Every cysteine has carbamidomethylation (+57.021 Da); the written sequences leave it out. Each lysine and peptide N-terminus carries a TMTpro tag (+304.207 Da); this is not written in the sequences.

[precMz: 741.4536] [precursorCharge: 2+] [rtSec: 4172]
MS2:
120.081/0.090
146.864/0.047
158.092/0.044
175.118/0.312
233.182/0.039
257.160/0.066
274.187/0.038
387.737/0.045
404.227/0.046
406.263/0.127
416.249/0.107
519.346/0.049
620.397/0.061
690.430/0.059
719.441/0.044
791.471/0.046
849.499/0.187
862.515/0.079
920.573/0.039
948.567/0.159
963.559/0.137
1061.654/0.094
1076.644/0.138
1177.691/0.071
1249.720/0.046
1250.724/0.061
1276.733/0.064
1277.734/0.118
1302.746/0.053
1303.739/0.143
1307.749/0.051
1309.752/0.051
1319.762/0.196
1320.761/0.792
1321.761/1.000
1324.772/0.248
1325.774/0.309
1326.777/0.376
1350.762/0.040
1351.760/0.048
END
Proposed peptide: TITATGVLFVR - 0.99
Formula: C62[13C]7H117N15[15N]2O18 | Mass error: -0.8 ppm | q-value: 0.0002 | Neutral mass: 1480.893 Da | Order not shown by the fragments: none
Explained peaks: 175.118 y1+, 274.187 y2+, 690.430 y6+, 791.471 y7+, 862.515 y8+, 963.559 y9+, 1076.644 y10+, 406.263 b1+, 519.346 b2+, 620.397 b3+, 849.499 b6+, 948.567 b7+, 1061.654 b8+, 158.092 y1-NH3+, 257.160 y2-NH3+, 404.227 y3-NH3+, 920.573 a7+, 120.081 imm. F

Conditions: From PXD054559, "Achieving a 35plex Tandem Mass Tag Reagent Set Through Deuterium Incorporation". Source species: Homo sapiens. Sample details: material: cells. Protease for the digest: trypsin. Tandem mass spectra were obtained by HCD.